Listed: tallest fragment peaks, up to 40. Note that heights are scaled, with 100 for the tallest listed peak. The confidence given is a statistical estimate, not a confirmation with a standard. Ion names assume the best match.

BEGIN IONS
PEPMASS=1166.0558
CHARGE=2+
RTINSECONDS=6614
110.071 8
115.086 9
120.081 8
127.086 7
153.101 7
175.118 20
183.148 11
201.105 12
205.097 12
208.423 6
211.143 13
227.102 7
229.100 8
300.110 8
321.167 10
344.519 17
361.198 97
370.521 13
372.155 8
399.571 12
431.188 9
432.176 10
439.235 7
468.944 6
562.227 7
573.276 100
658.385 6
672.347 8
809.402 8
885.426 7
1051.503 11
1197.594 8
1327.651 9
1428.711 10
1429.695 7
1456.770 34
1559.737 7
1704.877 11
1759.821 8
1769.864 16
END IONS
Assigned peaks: y1 +R (175.12) | y2 +W (361.20) | y4 +PD (573.28) | y5 +V (672.35) | y6 +H (809.40) | y8 +NQ (1051.50) | y10 +YL (1327.65) | y11 +T (1428.71) | y12 +M (1559.74) | y14 +PL (1769.86) | y14^2 (885.43) | b2 +FG (205.10) | b4 +EP (431.19) | b5 +M (562.23) | int PL-CO (183.15) | int PM-CO (201.11) | int PL (211.14) | int EP (227.10) | int PM (229.10) | int PMPL (439.24) | immonium H (110.07) | immonium F (120.08)
Candidate: FGEPMPLMTYLNQHVPDWR (99%)
Modified residues: none
Elemental formula: C107H155N27O28S2
Calculated monoisotopic mass: 2330.0976 Da
Error: -0.2 ppm
Share of listed intensity explained: 68%
Cleavages seen: 12 of 18
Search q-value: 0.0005
Protein: Glycerol-3-phosphate acyltransferase (plsB, P58130)
Protein positions: 469-487
Measured neutral mass: 2330.097 Da
Peptide ends: one end was not made by the enzyme
Stretches of unproven order: F1-G2, E3-P4, P6-L7, Y10-L11, N12-Q13, P16-D17

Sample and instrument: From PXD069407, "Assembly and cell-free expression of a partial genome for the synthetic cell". The sample: material: cell-free expression reaction (PURE system); time: 16 h at 37 °C; extract: tryptic digest. Peptides were generated by digestion with trypsin. MS used: Q Exactive.